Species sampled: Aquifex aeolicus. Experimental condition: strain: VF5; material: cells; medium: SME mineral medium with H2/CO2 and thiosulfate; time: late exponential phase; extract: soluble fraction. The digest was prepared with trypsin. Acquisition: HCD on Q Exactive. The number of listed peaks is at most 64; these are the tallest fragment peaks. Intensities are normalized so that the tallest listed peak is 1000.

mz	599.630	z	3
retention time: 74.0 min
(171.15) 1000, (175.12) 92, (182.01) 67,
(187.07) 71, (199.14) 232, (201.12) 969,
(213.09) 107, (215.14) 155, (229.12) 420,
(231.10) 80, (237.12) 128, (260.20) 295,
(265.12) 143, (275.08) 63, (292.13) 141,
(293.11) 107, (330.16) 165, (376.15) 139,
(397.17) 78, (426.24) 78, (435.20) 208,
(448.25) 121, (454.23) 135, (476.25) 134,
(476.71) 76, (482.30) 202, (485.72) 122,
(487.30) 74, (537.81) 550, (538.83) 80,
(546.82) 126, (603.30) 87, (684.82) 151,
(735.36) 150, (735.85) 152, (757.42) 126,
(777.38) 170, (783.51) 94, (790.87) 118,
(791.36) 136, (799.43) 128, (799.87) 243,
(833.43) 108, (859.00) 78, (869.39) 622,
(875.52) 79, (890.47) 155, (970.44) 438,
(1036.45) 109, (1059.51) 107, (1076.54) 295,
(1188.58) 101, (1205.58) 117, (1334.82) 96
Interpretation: VVETYEGELNC[+57.0215]DKLK (prob. 0.99)
Explained intensity: 34%
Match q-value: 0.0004
Neutral mass: 1795.868 Da
Order taken from the database: G7-E8, N10-K13, L14-K15
Marked peaks:
(171.15) 1000 "a2+", (175.12) 92 "?", (182.01) 67 "?",
(187.07) 71 "?", (199.14) 232 "b2+", (201.12) 969 "?",
(213.09) 107 "?", (215.14) 155 "?", (229.12) 420 "?",
(231.10) 80 "?", (237.12) 128 "?", (260.20) 295 "y2+",
(265.12) 143 "?", (275.08) 63 "?", (292.13) 141 "?",
(293.11) 107 "?", (330.16) 165 "int. VET", (376.15) 139 "?",
(397.17) 78 "?", (426.24) 78 "?", (435.20) 208 "?",
(448.25) 121 "?", (454.23) 135 "?", (476.25) 134 "?",
(476.71) 76 "?", (482.30) 202 "?", (485.72) 122 "?",
(487.30) 74 "?", (537.81) 550 "?", (538.83) 80 "?",
(546.82) 126 "?", (603.30) 87 "y10++", (684.82) 151 "y11++",
(735.36) 150 "y12++", (735.85) 152 "?", (757.42) 126 "?",
(777.38) 170 "y6+", (783.51) 94 "?", (790.87) 118 "y13-H2O++",
(791.36) 136 "y13-NH3++", (799.43) 128 "?", (799.87) 243 "y13++",
(833.43) 108 "?", (859.00) 78 "?", (869.39) 622 "?",
(875.52) 79 "?", (890.47) 155 "y7+", (970.44) 438 "?",
(1036.45) 109 "?", (1059.51) 107 "y9-NH3+", (1076.54) 295 "y9+",
(1188.58) 101 "y10-NH3+", (1205.58) 117 "y10+", (1334.82) 96 "?"